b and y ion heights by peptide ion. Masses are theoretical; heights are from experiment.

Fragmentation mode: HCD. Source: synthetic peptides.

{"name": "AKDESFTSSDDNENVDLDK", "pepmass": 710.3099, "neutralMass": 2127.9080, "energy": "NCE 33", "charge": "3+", "m_z": [147.11, 200.14, 262.14, 315.17, 375.22, 390.18, 444.21, 490.25, 531.24, 589.32, 678.31, 703.36, 779.36, 832.40, 866.39, 946.45, 1061.47, 1068.45, 1176.50, 1183.47, 1263.53, 1350.57], "abundance": [4831, 2168, 7201, 1327, 5864, 508, 1865, 9999, 1981, 4221, 3161, 6440, 2329, 3183, 1355, 2297, 1814, 622, 1322, 553, 1030, 655], "ann": ["y1", "b2", "y2", "b3", "y3", "b7++", "b4", "y4", "b5", "y5", "b6", "y6", "b7", "y7", "b8", "y8", "y9", "b10", "y10", "b11", "y11", "y12"]}

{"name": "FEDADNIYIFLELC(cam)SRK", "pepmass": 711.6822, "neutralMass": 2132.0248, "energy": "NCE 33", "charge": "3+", "m_z": [147.11, 277.12, 392.15, 526.78, 550.28, 663.36, 664.86, 721.40, 778.42, 792.40, 805.34, 835.93, 871.45, 905.49, 928.96, 993.49, 1052.56, 1165.64, 1328.70, 1441.79], "abundance": [2153, 7201, 2705, 1721, 2778, 3916, 2136, 973, 2169, 6371, 963, 1706, 1964, 6655, 5102, 2149, 9999, 4995, 6069, 929], "ann": ["y1", "b2", "b3", "y8++", "y4", "y5", "y10++", "y11++", "y12++", "y6", "b7", "y13++", "y14++", "y7", "y15++", "y16++", "y8", "y9", "y10", "y11"]}

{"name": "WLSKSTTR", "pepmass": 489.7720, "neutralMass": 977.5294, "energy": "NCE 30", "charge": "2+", "m_z": [175.12, 300.17, 340.19, 387.20, 396.73, 464.25, 592.34, 679.37, 792.46, 804.43], "abundance": [7885, 529, 614, 497, 1338, 2571, 621, 9999, 2324, 636], "ann": ["y1", "b2", "y6++", "b3", "y7++", "y4", "y5", "y6", "y7", "b7"]}

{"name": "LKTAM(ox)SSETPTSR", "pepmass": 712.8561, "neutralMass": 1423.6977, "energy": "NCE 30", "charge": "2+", "m_z": [175.12, 242.19, 343.23, 460.25, 506.22, 561.30, 561.31, 656.31, 690.34, 777.37, 864.41, 864.41, 965.46, 1011.44, 1082.48, 1183.53], "abundance": [833, 7821, 2746, 4694, 643, 3589, 3589, 4995, 1911, 3440, 7109, 7109, 596, 3769, 3466, 9999], "ann": ["y1", "b2", "b3", "y4", "y9++", "y5", "b5", "y12++", "y6", "y7", "y8", "b8", "b9", "y9", "y10", "y11"]}

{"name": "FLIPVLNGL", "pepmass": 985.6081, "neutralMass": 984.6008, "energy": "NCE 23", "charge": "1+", "m_z": [261.16, 374.24, 570.36, 612.37, 683.45, 725.46, 797.49, 854.51], "abundance": [362, 485, 1443, 9999, 1366, 970, 712, 1831], "ann": ["b2", "b3", "b5", "y6", "b6", "y7", "b7", "b8"]}

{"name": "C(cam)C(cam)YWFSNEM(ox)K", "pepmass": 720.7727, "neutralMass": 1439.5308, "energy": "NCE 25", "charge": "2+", "m_z": [147.11, 294.15, 321.07, 423.19, 479.21, 484.13, 537.23, 624.27, 640.76, 670.21, 771.33, 817.28, 904.31, 957.41, 1120.48, 1147.40, 1280.51, 1294.43], "abundance": [688, 1774, 9999, 644, 139, 8822, 1489, 6459, 748, 2771, 9887, 1610, 171, 9701, 9760, 468, 764, 153], "ann": ["y1", "y2", "b2", "y3", "y7++", "b3", "y4", "y5", "y9++", "b4", "y6", "b5", "b6", "y7", "y8", "b8", "y9", "b9"]}

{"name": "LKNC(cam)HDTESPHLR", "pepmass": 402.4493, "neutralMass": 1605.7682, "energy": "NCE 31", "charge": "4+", "m_z": [175.12, 213.13, 242.19, 261.66, 288.20, 305.18, 327.16, 364.51, 384.68, 417.86, 420.22, 425.26, 455.87, 477.74, 498.57, 499.72, 522.31, 543.24, 546.27, 609.35, 626.28, 683.30, 738.39, 839.44, 954.46, 1091.52], "abundance": [2685, 2189, 210, 5751, 4145, 2496, 209, 1365, 434, 1461, 918, 5165, 2368, 835, 3496, 474, 9999, 553, 2990, 7280, 976, 1438, 3027, 2055, 1665, 191], "ann": ["y1", "y3++", "b2", "y4++", "y2", "y5++", "b5++", "y9+++", "b6++", "y10+++", "y7++", "y3", "y11+++", "y8++", "y12+++", "b8++", "y4", "b9++", "y9++", "y5", "y10++", "y11++", "y6", "y7", "y8", "y9"]}